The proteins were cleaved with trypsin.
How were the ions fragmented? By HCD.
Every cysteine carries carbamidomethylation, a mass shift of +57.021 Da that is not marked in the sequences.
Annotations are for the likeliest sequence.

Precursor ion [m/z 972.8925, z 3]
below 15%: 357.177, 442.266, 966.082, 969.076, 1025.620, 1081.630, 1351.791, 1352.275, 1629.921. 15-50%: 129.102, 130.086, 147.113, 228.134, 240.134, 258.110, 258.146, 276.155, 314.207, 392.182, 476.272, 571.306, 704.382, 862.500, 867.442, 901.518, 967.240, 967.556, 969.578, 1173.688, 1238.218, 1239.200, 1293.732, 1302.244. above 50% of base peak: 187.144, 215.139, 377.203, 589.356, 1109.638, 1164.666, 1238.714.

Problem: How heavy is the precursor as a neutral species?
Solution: (m/z − 1.00728) × 3 = 2915.656 Da.

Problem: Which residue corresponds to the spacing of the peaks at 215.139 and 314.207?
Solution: Difference 99.068, in line with valine (V) (residue mass 99.068).

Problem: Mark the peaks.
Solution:
- a2+, 187.144
- b2+, 215.139
- y3+, 377.203
- y20++, 1109.638
- y5+, 589.356
- b21++, 1164.666
- y22++ 13C, 1238.714
- y1-H2O+, 129.102
- y21++, 1173.688
- y24+++, 901.518
- y22++, 1238.218
- y2-H2O+, 258.146
- y4+, 476.272
- b3+, 314.207
- internal-VQ, 228.134
- y1+, 147.113
- y11+, 1293.732
- b18++ 13C, 969.578
- b5+, 571.306
- y1-NH3+, 130.086
- y2+, 276.155
- internal-LYD, 392.182
- internal-QE, 258.110
- y23++, 1302.244
- y7+, 867.442
- y6+, 704.382
- internal-VQE, 357.177
- b19++, 1025.620
- b18++, 969.076
- y17++, 966.082
- b4+, 442.266

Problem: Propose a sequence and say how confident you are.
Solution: TLVQEKGTEVLAVRVVTLLYDLVTEK (99%)